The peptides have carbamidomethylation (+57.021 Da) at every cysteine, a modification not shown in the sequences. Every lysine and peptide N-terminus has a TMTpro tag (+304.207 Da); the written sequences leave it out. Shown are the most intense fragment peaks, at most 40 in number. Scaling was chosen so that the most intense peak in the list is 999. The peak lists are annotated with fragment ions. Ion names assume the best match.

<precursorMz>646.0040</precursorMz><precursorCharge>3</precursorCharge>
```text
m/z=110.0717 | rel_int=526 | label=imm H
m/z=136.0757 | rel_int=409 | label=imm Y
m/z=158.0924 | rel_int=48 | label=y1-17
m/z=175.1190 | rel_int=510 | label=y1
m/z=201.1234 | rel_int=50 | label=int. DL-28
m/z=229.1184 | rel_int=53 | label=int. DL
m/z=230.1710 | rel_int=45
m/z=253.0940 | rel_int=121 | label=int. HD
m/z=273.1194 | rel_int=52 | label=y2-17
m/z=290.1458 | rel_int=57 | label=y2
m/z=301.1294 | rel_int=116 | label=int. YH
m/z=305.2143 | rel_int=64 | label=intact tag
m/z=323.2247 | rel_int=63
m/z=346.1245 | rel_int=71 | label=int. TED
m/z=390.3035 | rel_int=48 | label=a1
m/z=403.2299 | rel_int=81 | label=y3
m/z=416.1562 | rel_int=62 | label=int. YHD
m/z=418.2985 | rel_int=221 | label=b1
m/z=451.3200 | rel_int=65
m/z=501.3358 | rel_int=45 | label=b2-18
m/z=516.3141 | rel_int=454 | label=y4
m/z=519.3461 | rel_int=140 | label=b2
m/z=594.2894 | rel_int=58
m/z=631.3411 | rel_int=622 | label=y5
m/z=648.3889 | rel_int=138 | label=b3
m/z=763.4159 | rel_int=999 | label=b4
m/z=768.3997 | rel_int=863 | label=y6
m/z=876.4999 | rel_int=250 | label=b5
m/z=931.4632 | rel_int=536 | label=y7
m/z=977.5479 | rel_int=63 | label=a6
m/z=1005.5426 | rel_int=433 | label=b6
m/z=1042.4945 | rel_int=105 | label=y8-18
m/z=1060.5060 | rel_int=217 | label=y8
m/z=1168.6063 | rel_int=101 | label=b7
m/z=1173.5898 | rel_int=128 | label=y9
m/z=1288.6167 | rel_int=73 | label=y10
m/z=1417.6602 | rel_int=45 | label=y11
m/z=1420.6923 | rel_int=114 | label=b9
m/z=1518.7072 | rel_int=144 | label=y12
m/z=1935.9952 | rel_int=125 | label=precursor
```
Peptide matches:
* LTEDLEYHDLLDR (confidence 99%)
Molecular formula: C79[13C]7H135N19[15N]2O29
Calculated monoisotopic mass: 1934.9910 Da
Precursor mass error: -0.4 ppm
Matched intensity: 97%
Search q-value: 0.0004
From protein: Oxysterol-binding protein (OSBP, A0A9F2R3U7)
Position in protein: 447-459
Protein's organism: Python bivittatus
Neutral mass: 1934.990 Da
Residues whose order the peaks leave open: none

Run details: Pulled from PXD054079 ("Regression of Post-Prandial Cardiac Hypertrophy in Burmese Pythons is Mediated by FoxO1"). This sample is of Python bivittatus origin. Sample details: material: heart ventricle tissue; mixed: pooled feeding timepoints (TMT multiplex). For digestion, trypsin was used. The spectra were recorded on Q Exactive HF-X. Peaks come from MaxQuant's processed lists, in which most multiply charged fragments are given as 1+.